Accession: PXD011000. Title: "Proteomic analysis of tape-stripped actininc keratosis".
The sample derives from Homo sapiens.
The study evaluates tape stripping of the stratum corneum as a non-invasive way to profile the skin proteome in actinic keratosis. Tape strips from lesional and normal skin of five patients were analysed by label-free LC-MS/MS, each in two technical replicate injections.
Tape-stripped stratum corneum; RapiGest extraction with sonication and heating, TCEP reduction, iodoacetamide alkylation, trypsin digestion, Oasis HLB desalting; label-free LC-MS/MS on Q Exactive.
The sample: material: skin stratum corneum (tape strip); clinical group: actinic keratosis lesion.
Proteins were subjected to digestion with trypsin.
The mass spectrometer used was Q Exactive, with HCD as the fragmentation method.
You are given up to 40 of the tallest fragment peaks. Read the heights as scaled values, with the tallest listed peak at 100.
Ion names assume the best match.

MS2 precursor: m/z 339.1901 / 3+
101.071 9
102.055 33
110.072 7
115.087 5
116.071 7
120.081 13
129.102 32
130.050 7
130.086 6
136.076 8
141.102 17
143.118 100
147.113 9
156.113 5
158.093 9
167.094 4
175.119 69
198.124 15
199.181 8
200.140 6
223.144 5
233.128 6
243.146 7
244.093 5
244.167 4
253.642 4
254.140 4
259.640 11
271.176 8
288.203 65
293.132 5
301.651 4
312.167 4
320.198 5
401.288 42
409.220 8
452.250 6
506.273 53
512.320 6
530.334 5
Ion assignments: 175.119 is y1 +R, 288.203 is y2 +I, 401.288 is y3 +L, 530.334 is y4 +E, 243.146 is b2 +(cam)-GK, 158.093 is y1-17, 271.176 is y2-17, 512.320 is y4-18, 102.055 is imm(E)
Potential peptides:
#1 (cam)-GKNEELIR [favoured]
Observed mass: 1014.548 Da